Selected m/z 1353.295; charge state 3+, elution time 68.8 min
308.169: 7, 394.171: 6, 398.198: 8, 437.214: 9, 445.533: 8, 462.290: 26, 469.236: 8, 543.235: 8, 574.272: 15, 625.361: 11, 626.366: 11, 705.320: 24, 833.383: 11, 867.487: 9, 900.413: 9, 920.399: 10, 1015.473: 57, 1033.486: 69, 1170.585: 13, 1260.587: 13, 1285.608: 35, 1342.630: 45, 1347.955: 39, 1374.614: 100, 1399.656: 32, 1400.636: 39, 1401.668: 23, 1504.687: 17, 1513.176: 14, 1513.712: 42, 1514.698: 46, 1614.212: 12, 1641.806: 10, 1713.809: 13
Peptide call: AHVEHMQSLPEDPLETSKEEEELNDSSEELYTTIK, probability 99%
Modifications: none; From protein: PR domain zinc finger protein 2 (PRDM2, Q13029); Location: 1240-1274; Protein's organism: Homo sapiens; Precursor neutral mass: 4056.863 Da
Fragment matches:
b12+ 1374.61
b9+ 1033.49
b18++ 1015.47
y23++ 1342.63
y11+ 1285.61
y12+ 1399.66
y4+ 462.29
b6+ 705.32
y26-NH3++ 1504.69
b5+ 574.27
y26++ 1513.18
y10+ 1170.59
b15+ 1713.81
b7+ 833.38
y5+ 625.36
y14+ 1641.81
b8+ 920.40
b4+ 437.21
y7+ 867.49
b3+ 308.17

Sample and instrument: The biological material was derived from Homo sapiens. Recorded for this sample: strain: U2OS; treatment: hydroxyurea; time: 24 h; extract: His10-SUMO-2 conjugate purification (denaturing). Cleavage enzyme: trypsin. Precursors were fragmented using HCD.